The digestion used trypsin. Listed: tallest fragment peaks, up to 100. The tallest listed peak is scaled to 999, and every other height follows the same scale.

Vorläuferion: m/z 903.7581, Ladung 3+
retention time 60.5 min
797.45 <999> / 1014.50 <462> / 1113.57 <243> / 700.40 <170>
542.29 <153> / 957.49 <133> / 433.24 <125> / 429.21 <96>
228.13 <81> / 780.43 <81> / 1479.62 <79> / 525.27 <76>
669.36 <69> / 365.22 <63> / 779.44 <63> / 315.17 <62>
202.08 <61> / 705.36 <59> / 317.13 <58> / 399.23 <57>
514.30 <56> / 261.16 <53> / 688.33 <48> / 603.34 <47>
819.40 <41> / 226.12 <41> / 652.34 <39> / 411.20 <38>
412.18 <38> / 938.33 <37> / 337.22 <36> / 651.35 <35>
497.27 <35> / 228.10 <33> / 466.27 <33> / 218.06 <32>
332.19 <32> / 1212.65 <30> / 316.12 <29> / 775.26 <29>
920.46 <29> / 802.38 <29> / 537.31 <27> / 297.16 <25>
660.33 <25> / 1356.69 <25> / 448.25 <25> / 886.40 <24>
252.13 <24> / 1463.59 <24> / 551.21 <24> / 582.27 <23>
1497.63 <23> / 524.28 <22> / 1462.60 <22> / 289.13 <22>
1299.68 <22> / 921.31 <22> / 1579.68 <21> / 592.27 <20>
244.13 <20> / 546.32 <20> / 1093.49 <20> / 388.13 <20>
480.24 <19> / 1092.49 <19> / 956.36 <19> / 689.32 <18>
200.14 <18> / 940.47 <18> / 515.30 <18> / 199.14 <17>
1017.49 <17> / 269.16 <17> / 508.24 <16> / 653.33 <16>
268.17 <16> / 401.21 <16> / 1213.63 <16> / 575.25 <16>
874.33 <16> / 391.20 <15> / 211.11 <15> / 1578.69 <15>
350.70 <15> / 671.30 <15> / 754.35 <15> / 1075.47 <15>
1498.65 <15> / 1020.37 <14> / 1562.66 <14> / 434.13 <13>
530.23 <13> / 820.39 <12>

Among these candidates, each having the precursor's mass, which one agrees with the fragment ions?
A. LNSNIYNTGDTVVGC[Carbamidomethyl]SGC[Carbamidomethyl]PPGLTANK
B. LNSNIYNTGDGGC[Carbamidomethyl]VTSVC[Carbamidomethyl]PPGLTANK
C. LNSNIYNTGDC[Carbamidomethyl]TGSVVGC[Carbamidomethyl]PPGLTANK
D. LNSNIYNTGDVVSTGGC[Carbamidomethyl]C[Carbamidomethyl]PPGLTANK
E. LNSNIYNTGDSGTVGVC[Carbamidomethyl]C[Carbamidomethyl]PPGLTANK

Select C (LNSNIYNTGDC[Carbamidomethyl]TGSVVGC[Carbamidomethyl]PPGLTANK). Ion types: b and y; matched: 19 for A, 18 for B, 22 for C, 18 for D and 18 for E.

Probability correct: 99%
Annotation: internal VV (199.14), a2 (200.14), internal NS (202.08), b2-NH3 (211.11), internal GC[Carbamidomethyl] (218.06), b2 (228.13), y2-NH3 (244.13), internal PPG (252.13), y2 (261.16), internal PGL (268.17), b3-H2O (297.16), b3 (315.17), internal NSN (316.12), internal VGC[Carbamidomethyl] (317.13), y3 (332.19), y7++ (350.70), internal PPGL (365.22), internal NIY (391.20), y8++ (399.23), a4 (401.21), b4-H2O (411.20), b4-NH3 (412.18), b4 (429.21), y4 (433.24), internal PPGLT (466.27), a5 (514.30), b5-H2O (524.28), b5-NH3 (525.27), b5 (542.29), y5 (546.32), y6 (603.34), b6-NH3 (688.33), y7 (700.40), b6 (705.36), y8-H2O (779.44), y8-NH3 (780.43), y8 (797.45), b7-NH3 (802.38), b7 (819.40), y18-H2O++ (886.40), y9 (957.49), y10 (1014.50), b10-NH3 (1075.47), b10 (1092.49), b10 iso1 (1093.49), y11 (1113.57), y13 (1299.68), y14 (1356.69), b14-H2O (1479.62), b14 (1497.63), b15-H2O (1578.69), b15-NH3 (1579.68)